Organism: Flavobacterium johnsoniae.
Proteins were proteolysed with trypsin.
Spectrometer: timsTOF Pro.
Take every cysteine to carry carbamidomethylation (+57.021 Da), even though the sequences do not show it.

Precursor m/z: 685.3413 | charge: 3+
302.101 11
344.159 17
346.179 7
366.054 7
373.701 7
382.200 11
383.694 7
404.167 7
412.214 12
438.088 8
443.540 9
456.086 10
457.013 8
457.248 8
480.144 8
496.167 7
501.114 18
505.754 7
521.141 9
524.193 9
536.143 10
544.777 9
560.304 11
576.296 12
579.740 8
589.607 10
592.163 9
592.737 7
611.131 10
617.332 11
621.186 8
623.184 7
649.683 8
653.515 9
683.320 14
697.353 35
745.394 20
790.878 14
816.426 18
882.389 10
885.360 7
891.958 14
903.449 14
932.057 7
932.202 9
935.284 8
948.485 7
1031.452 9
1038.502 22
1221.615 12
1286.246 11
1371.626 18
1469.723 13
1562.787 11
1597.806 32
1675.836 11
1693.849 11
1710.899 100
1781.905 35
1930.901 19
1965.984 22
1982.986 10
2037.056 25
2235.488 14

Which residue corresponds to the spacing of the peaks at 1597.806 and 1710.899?
Measured gap 113.093 versus residue mass 113.084: a match to leucine or isoleucine (L/I).

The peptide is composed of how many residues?
Residue count: 20.

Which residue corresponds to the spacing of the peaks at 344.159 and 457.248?
gap=113.089; residue=leucine or isoleucine (L/I); residue mass=113.084

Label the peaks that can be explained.
* 560.304 = y5
* 617.332 = y6
* 745.394 = y7
* 816.426 = y8
* 903.449 = y9
* 1469.723 = y14
* 1597.806 = y15
* 1710.899 = y16
* 1781.905 = y17
* 948.485 = y18(2+)
* 1982.986 = y19
* 344.159 = b4
* 457.248 = b5
* 1038.502 = b10
* 576.296 = b11(2+)
* 790.878 = y15-NH3(2+)
* 1693.849 = y16-NH3
* 1965.984 = y19-NH3
* 1221.615 = b12-NH3

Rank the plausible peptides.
{"ASNALQTTHNLSAQGNLGEK": "99%"}

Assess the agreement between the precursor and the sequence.
The error is -8.2 ppm, given a calculated m/z of 685.3469.